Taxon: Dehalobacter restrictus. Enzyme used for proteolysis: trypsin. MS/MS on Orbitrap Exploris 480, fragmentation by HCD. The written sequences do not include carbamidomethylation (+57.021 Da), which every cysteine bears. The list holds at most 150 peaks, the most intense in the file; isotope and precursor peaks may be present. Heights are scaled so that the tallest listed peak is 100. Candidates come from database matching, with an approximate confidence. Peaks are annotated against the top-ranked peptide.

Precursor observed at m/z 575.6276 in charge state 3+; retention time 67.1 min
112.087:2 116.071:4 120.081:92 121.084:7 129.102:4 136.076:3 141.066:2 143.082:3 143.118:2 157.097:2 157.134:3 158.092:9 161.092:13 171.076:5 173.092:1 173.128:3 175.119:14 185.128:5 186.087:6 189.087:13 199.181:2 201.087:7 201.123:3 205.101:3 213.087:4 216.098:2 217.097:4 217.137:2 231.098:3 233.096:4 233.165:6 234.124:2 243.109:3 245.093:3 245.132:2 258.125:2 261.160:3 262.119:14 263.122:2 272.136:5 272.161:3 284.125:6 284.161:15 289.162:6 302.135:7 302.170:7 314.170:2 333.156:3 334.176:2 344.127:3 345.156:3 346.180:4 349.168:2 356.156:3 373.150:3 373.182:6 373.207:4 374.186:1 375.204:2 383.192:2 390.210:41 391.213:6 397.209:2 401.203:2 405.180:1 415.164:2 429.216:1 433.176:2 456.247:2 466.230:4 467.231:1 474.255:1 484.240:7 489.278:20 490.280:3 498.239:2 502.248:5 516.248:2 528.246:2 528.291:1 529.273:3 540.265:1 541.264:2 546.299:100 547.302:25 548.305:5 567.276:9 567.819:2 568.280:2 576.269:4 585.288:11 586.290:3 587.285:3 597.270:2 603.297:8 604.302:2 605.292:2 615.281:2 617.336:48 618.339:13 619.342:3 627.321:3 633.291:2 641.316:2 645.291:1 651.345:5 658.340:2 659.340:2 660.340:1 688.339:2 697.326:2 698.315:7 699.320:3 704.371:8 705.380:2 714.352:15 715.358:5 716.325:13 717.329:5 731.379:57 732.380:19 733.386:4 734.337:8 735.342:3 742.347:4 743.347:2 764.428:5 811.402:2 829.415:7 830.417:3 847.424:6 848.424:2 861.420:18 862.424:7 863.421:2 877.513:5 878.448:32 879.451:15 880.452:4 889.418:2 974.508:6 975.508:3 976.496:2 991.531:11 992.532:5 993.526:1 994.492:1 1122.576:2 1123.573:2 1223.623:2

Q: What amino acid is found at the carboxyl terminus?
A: Arginine, symbol R.

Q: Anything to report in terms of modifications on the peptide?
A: Nope.

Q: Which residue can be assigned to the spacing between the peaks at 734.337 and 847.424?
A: The gap amounts to 113.087; the matching residue is leucine or isoleucine (L/I) at residue mass 113.084.

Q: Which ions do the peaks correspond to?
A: [(175.119, "y(1) +R"), (289.162, "y(2) +N"), (390.210, "y(3) +T"), (489.278, "y(4) +V"), (546.299, "y(5) +G"), (617.336, "y(6) +A"), (731.379, "y(7) +N"), (878.448, "y(8) +F"), (991.531, "y(9) +L"), (1122.576, "y(10) +M"), (1223.623, "y(11) +T"), (189.087, "b(2) +TS"), (302.170, "b(3) +L"), (373.207, "b(4) +A"), (502.248, "b(5) +E"), (603.297, "b(6) +T"), (734.337, "b(7) +M"), (847.424, "b(8) +L"), (994.492, "b(9) +F"), (158.092, "y(1)-NH3"), (272.136, "y(2)-NH3"), (373.182, "y(3)-NH3"), (528.291, "y(5)-H2O"), (529.273, "y(5)-NH3"), (714.352, "y(7)-NH3"), (861.420, "y(8)-NH3"), (974.508, "y(9)-NH3"), (171.076, "b(2)-H2O"), (284.161, "b(3)-H2O"), (484.240, "b(5)-H2O"), (585.288, "b(6)-H2O"), (716.325, "b(7)-H2O"), (829.415, "b(8)-H2O"), (161.092, "a(2)"), (474.255, "a(5)"), (129.102, "int GV-CO"), (157.097, "int GV"), (157.134, "int LA-CO"), (173.092, "int AE-CO"), (173.128, "int SL-CO"), (185.128, "int LA"), (186.087, "int NA"), (201.087, "int AE"), (201.123, "int SL"), (205.101, "int TM-CO"), (213.087, "int ET-H2O"), (216.098, "int TN"), (217.137, "int ML-CO"), (231.098, "int ET"), (233.096, "int TM"), (233.165, "int LF-CO"), (234.124, "int FN-CO"), (243.109, "int NAG"), (245.132, "int ML"), (261.160, "int LF"), (262.119, "int FN"), (272.161, "int SLA"), (284.125, "int AET-H2O"), (302.135, "int AET"), (314.170, "int LAE"), (333.156, "int FNA"), (346.180, "int TML"), (375.204, "int LFN"), (401.203, "int SLAE"), (433.176, "int AETM"), (112.087, "imm(R-NH3)"), (120.081, "imm(F)"), (121.084, "imm(F)+i"), (263.122, "int FN+i"), (374.186, "y(3)-NH3+i"), (391.213, "y(3)+i"), (490.280, "y(4)+i"), (547.302, "y(5)+i"), (548.305, "y(5)+2i"), (586.290, "b(6)-H2O+i"), (604.302, "b(6)+i"), (618.339, "y(6)+i"), (619.342, "y(6)+2i"), (715.358, "y(7)-NH3+i"), (717.329, "b(7)-H2O+i"), (732.380, "y(7)+i"), (733.386, "y(7)+2i"), (735.342, "b(7)+i"), (830.417, "b(8)-H2O+i"), (848.424, "b(8)+i"), (862.424, "y(8)-NH3+i"), (863.421, "y(8)-NH3+2i"), (879.451, "y(8)+i"), (880.452, "y(8)+2i"), (975.508, "y(9)-NH3+i"), (992.532, "y(9)+i"), (1123.573, "y(10)+i")]

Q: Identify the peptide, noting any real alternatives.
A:
#1 TSLAETMLFNAGVTNR, 0.99

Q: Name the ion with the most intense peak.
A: m/z 546.299, ion y(5), the last 5 residues (GVTNR), charge 1+.

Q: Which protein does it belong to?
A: Elongation factor G (GQ588_08695, A0A857DHC2), residues 23 to 38.

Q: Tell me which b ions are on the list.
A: b2, b3, b4, b5, b6, b7, b8 and b9.

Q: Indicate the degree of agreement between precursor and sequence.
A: Against the calculated m/z of 575.6260, the error is +2.7 ppm.